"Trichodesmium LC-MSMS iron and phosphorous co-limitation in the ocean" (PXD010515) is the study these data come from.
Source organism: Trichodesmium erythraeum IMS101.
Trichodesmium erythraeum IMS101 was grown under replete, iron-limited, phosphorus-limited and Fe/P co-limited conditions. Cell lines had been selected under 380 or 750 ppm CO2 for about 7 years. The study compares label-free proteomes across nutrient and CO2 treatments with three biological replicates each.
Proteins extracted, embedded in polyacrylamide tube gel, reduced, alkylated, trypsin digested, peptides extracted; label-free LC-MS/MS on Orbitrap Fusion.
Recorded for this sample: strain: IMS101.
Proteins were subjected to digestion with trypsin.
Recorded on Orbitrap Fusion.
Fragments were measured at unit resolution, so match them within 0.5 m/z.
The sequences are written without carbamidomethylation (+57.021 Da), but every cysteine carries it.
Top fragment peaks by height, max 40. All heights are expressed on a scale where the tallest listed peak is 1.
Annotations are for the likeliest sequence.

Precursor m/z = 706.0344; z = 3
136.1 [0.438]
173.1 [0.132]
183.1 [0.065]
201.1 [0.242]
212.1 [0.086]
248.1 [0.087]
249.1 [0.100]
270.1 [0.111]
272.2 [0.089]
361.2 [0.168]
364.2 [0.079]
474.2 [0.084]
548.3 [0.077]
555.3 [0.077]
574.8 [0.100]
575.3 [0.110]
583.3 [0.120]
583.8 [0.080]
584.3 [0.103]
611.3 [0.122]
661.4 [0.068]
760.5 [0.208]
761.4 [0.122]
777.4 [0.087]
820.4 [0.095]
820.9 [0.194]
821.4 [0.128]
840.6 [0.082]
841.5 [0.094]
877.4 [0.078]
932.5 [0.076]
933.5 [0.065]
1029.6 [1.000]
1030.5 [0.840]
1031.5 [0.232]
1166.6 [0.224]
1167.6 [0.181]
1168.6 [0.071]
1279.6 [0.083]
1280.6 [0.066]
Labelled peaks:
1029.6 → y9
136.1 → imm. Y
201.1 → b2
1166.6 → y10 or b10-H2O
760.5 → y6
820.9 → y14^2
173.1 → a2
761.4 → y6 M+1
574.8 → y10-H2O^2
272.2 → y2
777.4 → y13^2
1279.6 → y11
583.8 → y10^2 or b10-H2O^2
364.2 → b3
877.4 → y15^2
548.3 → y4
661.4 → y5
1280.6 → y11 M+1
183.1 → b2-H2O
Leading candidate: EAYLSCILHPGDVLYIPR
Confidence in the match: 0.99
Other contenders: none in contention
Chemical formula: C97H150N24O27S; Calculated mass: 2115.0823 Da; Precursor error: -0.4 ppm; Share of listed intensity explained: 53%; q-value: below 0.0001; Taxon: Trichodesmium erythraeum; Precursor neutral mass: 2115.081 Da; Stretches of unproven order: E1-A2, C6-I7, L8-H9, P10-D12, Y15-I16, P17-R18